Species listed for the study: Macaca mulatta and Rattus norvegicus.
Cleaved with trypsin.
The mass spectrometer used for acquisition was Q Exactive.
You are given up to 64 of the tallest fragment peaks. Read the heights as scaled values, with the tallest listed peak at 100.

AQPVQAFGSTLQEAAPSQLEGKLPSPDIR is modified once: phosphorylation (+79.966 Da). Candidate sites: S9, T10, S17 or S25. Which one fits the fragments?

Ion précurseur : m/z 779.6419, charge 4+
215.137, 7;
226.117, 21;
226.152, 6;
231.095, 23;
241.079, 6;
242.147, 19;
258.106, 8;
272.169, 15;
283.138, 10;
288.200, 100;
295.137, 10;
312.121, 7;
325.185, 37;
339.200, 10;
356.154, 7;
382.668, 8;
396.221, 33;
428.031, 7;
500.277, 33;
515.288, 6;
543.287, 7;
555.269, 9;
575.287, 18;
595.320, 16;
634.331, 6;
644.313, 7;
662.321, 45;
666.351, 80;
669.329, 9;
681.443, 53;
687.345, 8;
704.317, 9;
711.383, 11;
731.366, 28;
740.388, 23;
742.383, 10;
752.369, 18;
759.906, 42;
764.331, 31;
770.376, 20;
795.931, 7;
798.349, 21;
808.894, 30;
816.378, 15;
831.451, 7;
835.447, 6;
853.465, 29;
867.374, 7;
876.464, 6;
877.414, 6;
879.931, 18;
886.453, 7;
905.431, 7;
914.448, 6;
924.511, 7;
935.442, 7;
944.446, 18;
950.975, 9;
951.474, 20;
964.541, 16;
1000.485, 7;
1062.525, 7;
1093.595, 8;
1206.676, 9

S25 carries the modification: AQPVQAFGSTLQEAAPSQLEGKLPS[Phospho]PDIR. A fit to y6 2+ at 382.668, y6 at 764.331 and y9 at 1062.525 is obtained with S25 and not with S17. A modification at S25 accounts for y6 at 764.331, y14 2+ at 808.894 and y17 2+ at 944.446, whereas one at T10 does not. Judged by y6 at 764.331, y14 2+ at 808.894 and y17 2+ at 944.446, the fit is to S25 and not to S9.

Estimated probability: 99%
Fragment matches:
m/z 288.200: y2
m/z 500.277: y4
m/z 764.331: y6
m/z 382.668: y6 2+
m/z 877.414: y7
m/z 1062.525: y9
m/z 808.894: y14 2+
m/z 879.931: y16 2+
m/z 944.446: y17 2+
m/z 396.221: b4
m/z 595.320: b6
m/z 742.383: b7
m/z 886.453: b9
m/z 666.351: y6-H3PO4
m/z 964.541: y9-H3PO4
m/z 1093.595: y10-H3PO4
m/z 1206.676: y11-H3PO4
m/z 644.313: y11-NH3 2+
m/z 711.383: y13-H3PO4 2+
m/z 759.906: y14-H3PO4 2+
m/z 935.442: y17-H2O 2+
m/z 215.137: int(TL)
m/z 226.117: int(QP)
m/z 242.147: int(LQ)
m/z 258.106: int(QE)
m/z 325.185: int(QPV)
m/z 543.287: int(PVQAF)